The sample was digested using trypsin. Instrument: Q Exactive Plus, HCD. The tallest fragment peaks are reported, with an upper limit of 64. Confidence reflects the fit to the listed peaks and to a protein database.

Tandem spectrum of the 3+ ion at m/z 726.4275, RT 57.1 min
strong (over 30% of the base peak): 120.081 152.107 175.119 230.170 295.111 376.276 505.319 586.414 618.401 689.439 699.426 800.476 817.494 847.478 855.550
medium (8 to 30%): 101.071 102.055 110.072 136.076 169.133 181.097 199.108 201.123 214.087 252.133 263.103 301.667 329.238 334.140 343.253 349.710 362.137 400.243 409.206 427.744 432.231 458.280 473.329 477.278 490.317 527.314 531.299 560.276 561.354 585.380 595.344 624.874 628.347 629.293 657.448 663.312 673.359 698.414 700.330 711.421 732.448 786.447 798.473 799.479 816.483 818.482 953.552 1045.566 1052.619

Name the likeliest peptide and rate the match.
{"(+229.16)-ELLFDFSQLPTAPLK(+229.16)": "99%"}

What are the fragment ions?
{"Imm-F": 120.081, "y_3": 586.414, "y_1": 376.276, "whole tag": 230.170, "b_5": 847.478, "y_6": 855.550, "b_3": 585.380, "Imm-Q": 101.071, "b_4": 732.448, "y_4": 657.448, "Imm-E": 102.055}

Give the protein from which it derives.
Cytidine deaminase (DQK91_14575, A0A6P1ZG99), residues 106 to 120.

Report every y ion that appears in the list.
y1, y3, y4 and y6.